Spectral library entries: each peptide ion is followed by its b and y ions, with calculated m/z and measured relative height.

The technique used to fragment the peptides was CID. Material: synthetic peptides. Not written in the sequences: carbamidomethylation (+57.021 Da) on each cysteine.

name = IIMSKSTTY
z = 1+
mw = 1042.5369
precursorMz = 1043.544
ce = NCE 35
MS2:
m/z 358.216 intensité 5 "b3"; m/z 445.248 intensité 15 "b4"; m/z 573.343 intensité 31 "b5"; m/z 599.304 intensité 20 "y5"; m/z 660.375 intensité 46 "b6"; m/z 686.336 intensité 35 "y6"; m/z 761.423 intensité 39 "b7"; m/z 817.376 intensité 46 "y7"; m/z 862.470 intensité 100 "b8"; m/z 930.460 intensité 4 "y8"

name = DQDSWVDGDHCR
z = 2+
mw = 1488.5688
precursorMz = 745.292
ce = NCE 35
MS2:
m/z 244.093 intensité 7 "b2"; m/z 335.150 intensité 12 "y2"; m/z 359.120 intensité 8 "b3"; m/z 380.146 intensité 2 "y6²⁺"; m/z 429.680 intensité 5 "y7²⁺"; m/z 446.152 intensité 9 "b4"; m/z 472.209 intensité 49 "y3"; m/z 522.719 intensité 2 "y8²⁺"; m/z 566.235 intensité 49 "y9²⁺"; m/z 587.235 intensité 9 "y4"
m/z 623.749 intensité 19 "y10²⁺"; m/z 632.231 intensité 12 "b5"; m/z 644.257 intensité 100 "y5"; m/z 687.778 intensité 57 "y11²⁺"; m/z 731.299 intensité 14 "b6"; m/z 759.284 intensité 74 "y6"; m/z 846.326 intensité 17 "b7"; m/z 858.352 intensité 86 "y7"; m/z 903.348 intensité 1 "b8"; m/z 1018.375 intensité 10 "b9"
m/z 1044.432 intensité 29 "y8"; m/z 1131.464 intensité 17 "y9"; m/z 1155.434 intensité 8 "b10"; m/z 1246.491 intensité 13 "y10"; m/z 1315.464 intensité 9 "b11"

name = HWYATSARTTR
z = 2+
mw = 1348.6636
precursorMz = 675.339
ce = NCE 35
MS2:
m/z 276.167 intensité 6 "y2"; m/z 324.146 intensité 96 "b2"; m/z 377.214 intensité 17 "y3"; m/z 432.238 intensité 6 "y8²⁺"; m/z 487.209 intensité 12 "b3"; m/z 513.770 intensité 24 "y9²⁺"; m/z 533.315 intensité 4 "y4"; m/z 537.759 intensité 2 "b9²⁺"; m/z 558.246 intensité 12 "b4"; m/z 588.283 intensité 13 "b10²⁺"
m/z 604.353 intensité 8 "y5"; m/z 606.810 intensité 100 "y10²⁺"; m/z 659.294 intensité 37 "b5"; m/z 691.385 intensité 8 "y6"; m/z 746.326 intensité 4 "b6"; m/z 792.432 intensité 17 "y7"; m/z 817.363 intensité 4 "b7"; m/z 863.469 intensité 25 "y8"; m/z 973.464 intensité 13 "b8"; m/z 1026.533 intensité 67 "y9"
m/z 1074.512 intensité 4 "b9"; m/z 1175.559 intensité 30 "b10"; m/z 1212.612 intensité 10 "y10"

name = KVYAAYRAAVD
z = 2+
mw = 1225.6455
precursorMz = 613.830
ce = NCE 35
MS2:
m/z 228.171 intensité 6 "b2"; m/z 233.113 intensité 3 "y2"; m/z 375.187 intensité 1 "y4"; m/z 391.234 intensité 4 "b3"; m/z 426.740 intensité 2 "b7²⁺"; m/z 462.271 intensité 12 "b4"; m/z 497.777 intensité 33 "b9²⁺"; m/z 500.248 intensité 1 "y9²⁺"; m/z 531.289 intensité 8 "y5"; m/z 533.308 intensité 38 "b5"
m/z 547.311 intensité 100 "b10²⁺"; m/z 694.352 intensité 27 "y6"; m/z 696.372 intensité 5 "b6"; m/z 765.389 intensité 31 "y7"; m/z 836.426 intensité 37 "y8"; m/z 852.473 intensité 5 "b7"; m/z 923.510 intensité 3 "b8"; m/z 994.547 intensité 9 "b9"; m/z 999.489 intensité 96 "y9"; m/z 1093.615 intensité 1 "b10"
m/z 1098.558 intensité 45 "y10"

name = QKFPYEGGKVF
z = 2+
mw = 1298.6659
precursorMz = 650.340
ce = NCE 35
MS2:
m/z 257.161 intensité 3 "b2"; m/z 265.155 intensité 5 "y2"; m/z 393.250 intensité 2 "y3"; m/z 404.229 intensité 15 "b3"; m/z 448.729 intensité 3 "y8²⁺"; m/z 450.271 intensité 2 "y4"; m/z 501.282 intensité 2 "b4"; m/z 507.293 intensité 9 "y5"; m/z 518.267 intensité 8 "b9²⁺"; m/z 522.263 intensité 1 "y9²⁺"
m/z 567.801 intensité 100 "b10²⁺"; m/z 586.311 intensité 2 "y10²⁺"; m/z 636.335 intensité 4 "y6"; m/z 664.345 intensité 3 "b5"; m/z 793.388 intensité 10 "b6"; m/z 799.398 intensité 2 "y7"; m/z 850.409 intensité 3 "b7"; m/z 896.451 intensité 26 "y8"; m/z 907.431 intensité 7 "b8"; m/z 1035.526 intensité 19 "b9"
m/z 1043.520 intensité 16 "y9"; m/z 1171.615 intensité 8 "y10"

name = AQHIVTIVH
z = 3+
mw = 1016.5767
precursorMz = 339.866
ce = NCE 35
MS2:
m/z 156.077 intensité 16 "y1"; m/z 184.618 intensité 3 "y3²⁺"; m/z 200.103 intensité 4 "b2"; m/z 225.627 intensité 4 "b4²⁺"; m/z 235.142 intensité 15 "y4²⁺"; m/z 255.145 intensité 14 "y2"; m/z 275.161 intensité 30 "b5²⁺"; m/z 284.676 intensité 5 "y5²⁺"; m/z 325.685 intensité 7 "b6²⁺"; m/z 368.229 intensité 20 "y3"
m/z 409.748 intensité 22 "y7²⁺"; m/z 450.246 intensité 14 "b4"; m/z 469.277 intensité 100 "y4"; m/z 473.777 intensité 8 "y8²⁺"; m/z 549.314 intensité 8 "b5"; m/z 568.345 intensité 5 "y5"

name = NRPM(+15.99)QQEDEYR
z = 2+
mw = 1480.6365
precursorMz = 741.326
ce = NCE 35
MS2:
m/z 271.151 intensité 25 "b2"; m/z 338.182 intensité 100 "y2"; m/z 467.225 intensité 88 "y3"; m/z 582.252 intensité 12 "y4"; m/z 606.253 intensité 25 "y9²⁺"; m/z 654.270 intensité 12 "b10²⁺"; m/z 1015.426 intensité 62 "b8"; m/z 1144.469 intensité 88 "b9"; m/z 1211.500 intensité 25 "y9"; m/z 1307.532 intensité 12 "b10"

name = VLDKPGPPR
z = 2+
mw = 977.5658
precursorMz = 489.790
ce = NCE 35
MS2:
m/z 175.119 intensité 6 "y1"; m/z 213.160 intensité 6 "b2"; m/z 262.153 intensité 3 "y5²⁺"; m/z 272.172 intensité 1 "y2"; m/z 277.171 intensité 1 "b5²⁺"; m/z 326.200 intensité 22 "y6²⁺"; m/z 328.187 intensité 8 "b3"; m/z 369.224 intensité 4 "y3"; m/z 383.714 intensité 12 "y7²⁺"; m/z 402.734 intensité 2 "b8²⁺"
m/z 426.246 intensité 7 "y4"; m/z 440.256 intensité 16 "y8²⁺"; m/z 456.282 intensité 5 "b4"; m/z 523.299 intensité 100 "y5"; m/z 553.334 intensité 2 "b5"; m/z 610.356 intensité 2 "b6"; m/z 651.394 intensité 7 "y6"; m/z 766.421 intensité 17 "y7"; m/z 804.461 intensité 2 "b8"

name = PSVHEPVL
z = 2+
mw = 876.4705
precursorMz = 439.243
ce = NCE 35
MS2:
m/z 132.102 intensité 4 "y1"; m/z 185.092 intensité 1 "b2"; m/z 231.170 intensité 3 "y2"; m/z 324.161 intensité 25 "b6²⁺"; m/z 328.223 intensité 17 "y3"; m/z 373.695 intensité 100 "b7²⁺"; m/z 421.219 intensité 12 "b4"; m/z 457.266 intensité 3 "y4"; m/z 550.262 intensité 22 "b5"; m/z 594.325 intensité 1 "y5"
m/z 647.315 intensité 4 "b6"; m/z 693.393 intensité 2 "y6"; m/z 746.383 intensité 24 "b7"; m/z 780.425 intensité 3 "y7"

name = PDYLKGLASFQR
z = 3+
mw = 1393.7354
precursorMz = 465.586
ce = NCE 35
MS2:
m/z 175.119 intensité 1 "y1"; m/z 213.087 intensité 13 "b2"; m/z 225.627 intensité 1 "y3²⁺"; m/z 269.143 intensité 3 "y4²⁺"; m/z 303.178 intensité 6 "y2"; m/z 304.661 intensité 2 "y5²⁺"; m/z 309.168 intensité 1 "b5²⁺"; m/z 337.679 intensité 1 "b6²⁺"; m/z 376.150 intensité 14 "b3"; m/z 394.221 intensité 7 "b7²⁺"
m/z 429.740 intensité 6 "b8²⁺"; m/z 450.246 intensité 15 "y3"; m/z 453.761 intensité 18 "y8²⁺"; m/z 489.234 intensité 11 "b4"; m/z 510.303 intensité 11 "y9²⁺"; m/z 537.278 intensité 34 "y4"; m/z 546.790 intensité 2 "b10²⁺"; m/z 591.835 intensité 100 "y10²⁺"; m/z 608.315 intensité 30 "y5"; m/z 617.329 intensité 6 "b5"
m/z 649.349 intensité 62 "y11²⁺"; m/z 674.351 intensité 2 "b6"; m/z 721.399 intensité 3 "y6"; m/z 778.421 intensité 16 "y7"; m/z 787.435 intensité 3 "b7"; m/z 858.472 intensité 2 "b8"; m/z 906.516 intensité 2 "y8"

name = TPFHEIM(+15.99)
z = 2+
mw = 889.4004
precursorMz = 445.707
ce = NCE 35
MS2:
m/z 166.053 intensité 50 "y1"; m/z 199.108 intensité 9 "b2"; m/z 242.121 intensité 3 "b4²⁺"; m/z 279.137 intensité 16 "y2"; m/z 346.176 intensité 5 "b3"; m/z 346.657 intensité 2 "y5²⁺"; m/z 363.184 intensité 9 "b6²⁺"; m/z 395.184 intensité 100 "y6²⁺"; m/z 408.180 intensité 5 "y3"; m/z 483.235 intensité 7 "b4"
m/z 545.239 intensité 6 "y4"; m/z 612.278 intensité 21 "b5"; m/z 692.307 intensité 27 "y5"; m/z 725.362 intensité 97 "b6"; m/z 789.360 intensité 8 "y6"

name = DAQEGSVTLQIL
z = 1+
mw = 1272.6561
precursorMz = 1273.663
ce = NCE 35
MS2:
m/z 587.376 intensité 2 "y5"; m/z 687.294 intensité 5 "b7"; m/z 788.342 intensité 6 "b8"; m/z 830.498 intensité 2 "y8"; m/z 901.426 intensité 18 "b9"; m/z 959.541 intensité 2 "y9"; m/z 1029.485 intensité 24 "b10"; m/z 1087.599 intensité 3 "y10"; m/z 1142.569 intensité 100 "b11"

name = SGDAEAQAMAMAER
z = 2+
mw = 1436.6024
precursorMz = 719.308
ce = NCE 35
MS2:
m/z 260.088 intensité 6 "b3"; m/z 304.162 intensité 11 "y2"; m/z 331.125 intensité 10 "b4"; m/z 375.199 intensité 41 "y3"; m/z 454.210 intensité 1 "y8²⁺"; m/z 460.167 intensité 20 "b5"; m/z 489.728 intensité 2 "y9²⁺"; m/z 506.239 intensité 55 "y4"; m/z 531.205 intensité 24 "b6"; m/z 554.250 intensité 4 "y10²⁺"
m/z 577.276 intensité 78 "y5"; m/z 589.768 intensité 5 "y11²⁺"; m/z 647.282 intensité 3 "y12²⁺"; m/z 659.263 intensité 27 "b7"; m/z 675.792 intensité 4 "y13²⁺"; m/z 708.317 intensité 45 "y6"; m/z 730.300 intensité 14 "b8"; m/z 779.354 intensité 100 "y7"; m/z 861.341 intensité 35 "b9"; m/z 907.412 intensité 79 "y8"
m/z 932.378 intensité 33 "b10"; m/z 978.450 intensité 93 "y9"; m/z 1063.418 intensité 50 "b11"; m/z 1107.492 intensité 28 "y10"; m/z 1134.455 intensité 13 "b12"; m/z 1178.529 intensité 6 "y11"; m/z 1263.498 intensité 10 "b13"

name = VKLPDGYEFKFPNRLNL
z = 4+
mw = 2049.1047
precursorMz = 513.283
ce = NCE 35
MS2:
m/z 228.171 intensité 4 "b2"; m/z 277.171 intensité 2 "b5²⁺"; m/z 305.682 intensité 1 "b6²⁺"; m/z 341.255 intensité 2 "b3"; m/z 363.716 intensité 24 "y6²⁺"; m/z 383.557 intensité 4 "y9³⁺"; m/z 387.213 intensité 12 "b7²⁺"; m/z 426.572 intensité 3 "y10³⁺"; m/z 437.251 intensité 1 "y7²⁺"; m/z 438.307 intensité 4 "b4"
m/z 442.236 intensité 10 "b11³⁺"; m/z 451.735 intensité 9 "b8²⁺"; m/z 474.587 intensité 2 "b12³⁺"; m/z 480.926 intensité 17 "y11³⁺"; m/z 499.933 intensité 8 "y12³⁺"; m/z 501.298 intensité 5 "y8²⁺"; m/z 553.334 intensité 4 "b5"; m/z 564.635 intensité 11 "b14³⁺"; m/z 570.626 intensité 3 "y14³⁺"; m/z 574.832 intensité 80 "y9²⁺"
m/z 589.316 intensité 2 "b10²⁺"; m/z 602.330 intensité 8 "b15³⁺"; m/z 608.321 intensité 38 "y15³⁺"; m/z 610.356 intensité 4 "b6"; m/z 629.373 intensité 4 "y5"; m/z 639.354 intensité 100 "y10²⁺"; m/z 640.344 intensité 58 "b16³⁺"; m/z 651.019 intensité 21 "y16³⁺"; m/z 662.850 intensité 1 "b11²⁺"; m/z 720.885 intensité 5 "y11²⁺"
m/z 726.426 intensité 3 "y6"; m/z 749.396 intensité 6 "y12²⁺"; m/z 773.419 intensité 4 "b7"; m/z 846.449 intensité 1 "b14²⁺"; m/z 873.494 intensité 2 "y7"